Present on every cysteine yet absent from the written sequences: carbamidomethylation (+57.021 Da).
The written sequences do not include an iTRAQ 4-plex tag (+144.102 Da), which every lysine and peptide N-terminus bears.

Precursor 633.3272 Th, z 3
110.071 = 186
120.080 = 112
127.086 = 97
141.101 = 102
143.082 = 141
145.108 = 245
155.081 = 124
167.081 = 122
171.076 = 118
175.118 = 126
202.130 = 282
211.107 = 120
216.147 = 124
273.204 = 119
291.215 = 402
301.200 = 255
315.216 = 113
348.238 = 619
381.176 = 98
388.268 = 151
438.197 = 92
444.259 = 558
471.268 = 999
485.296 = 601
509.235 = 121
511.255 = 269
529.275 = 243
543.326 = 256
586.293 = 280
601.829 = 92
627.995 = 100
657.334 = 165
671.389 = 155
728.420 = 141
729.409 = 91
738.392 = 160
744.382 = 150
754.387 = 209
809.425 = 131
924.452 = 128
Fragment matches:
291.22 y1
348.24 y2
485.30 y3
744.38 y6
216.15 b1
315.22 b2
444.26 b3
543.33 b4
671.39 b5
728.42 b6
273.20 y1-H2O
127.09 internal GP-CO
155.08 internal GP
110.07 immonium H
145.11 tag ion
Leading candidate: AVEVQGPSLESGDHGK
Reliability: very high
Formula: C75[13C]6H132N22[15N]2O28; Error: -9.9 ppm; Intensity explained: 45%; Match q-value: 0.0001; Protein: Neuroblast differentiation-associated protein AHNAK (AHNAK, Q09666); Location: 288-303; Species: Homo sapiens; Residues whose order the peaks leave open: P7-E10, S11-D13

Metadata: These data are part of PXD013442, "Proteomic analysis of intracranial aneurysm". The sample analysed here came from Homo sapiens. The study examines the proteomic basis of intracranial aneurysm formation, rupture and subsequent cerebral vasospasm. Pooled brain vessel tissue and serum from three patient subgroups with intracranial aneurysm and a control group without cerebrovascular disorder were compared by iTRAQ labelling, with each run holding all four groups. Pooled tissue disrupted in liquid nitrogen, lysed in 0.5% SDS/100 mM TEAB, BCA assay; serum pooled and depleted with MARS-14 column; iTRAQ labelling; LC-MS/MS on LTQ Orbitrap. Conditions of this sample: material: brain vessel tissue; groups in itraq mix: control and three intracranial aneurysm subgroups (pooled). Protease: trypsin. Mass spectrometer LTQ Orbitrap, fragmentation HCD.